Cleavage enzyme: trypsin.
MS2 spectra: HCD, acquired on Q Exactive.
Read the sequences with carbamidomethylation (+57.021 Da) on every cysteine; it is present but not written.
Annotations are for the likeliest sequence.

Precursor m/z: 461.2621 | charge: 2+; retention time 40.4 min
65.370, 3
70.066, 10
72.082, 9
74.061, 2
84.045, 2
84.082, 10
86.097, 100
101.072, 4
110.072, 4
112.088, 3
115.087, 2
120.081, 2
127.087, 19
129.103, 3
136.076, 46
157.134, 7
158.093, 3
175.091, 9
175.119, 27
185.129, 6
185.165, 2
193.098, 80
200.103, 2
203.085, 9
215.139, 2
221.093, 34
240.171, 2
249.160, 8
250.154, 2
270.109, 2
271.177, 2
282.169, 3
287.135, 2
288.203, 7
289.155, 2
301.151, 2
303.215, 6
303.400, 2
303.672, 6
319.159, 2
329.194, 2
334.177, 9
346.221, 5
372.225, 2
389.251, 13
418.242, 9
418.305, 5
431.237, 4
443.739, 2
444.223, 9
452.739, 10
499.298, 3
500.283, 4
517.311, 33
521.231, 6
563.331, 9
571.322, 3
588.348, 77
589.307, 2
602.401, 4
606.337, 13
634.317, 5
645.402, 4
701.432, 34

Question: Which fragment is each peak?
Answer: y1+ at 175.12, y2+ at 288.20, y3+ at 389.25, y4+ at 517.31, y5+ at 588.35, y6+ at 701.43, b2+ at 221.09, b3+ at 334.18, b6+ at 634.32, y1-NH3+ at 158.09, y2-NH3+ at 271.18, y3-NH3+ at 372.23, y4-H2O+ at 499.30, y4-NH3+ at 500.28, y4-H2O++ at 250.15, y5-NH3+ at 571.32, a2+ at 193.10, LA-CO internal at 157.13, LA internal at 185.13, AQ internal at 200.10, TL internal at 215.14, AQT internal at 301.15, imm. T at 74.06, imm. Q-NH3 at 84.05, imm. L/I at 86.10, imm. Q at 101.07, imm. R-NH3 at 112.09, imm. Y at 136.08

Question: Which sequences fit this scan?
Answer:
1. GYLAQTLR	0.99

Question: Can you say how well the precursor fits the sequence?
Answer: Compared with the calculated m/z (461.2613), the error amounts to +1.8 ppm.

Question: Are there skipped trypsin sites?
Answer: No site was missed.

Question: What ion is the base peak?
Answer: The m/z 86.097 peak is imm. L/I, meaning the immonium ion of leucine or isoleucine.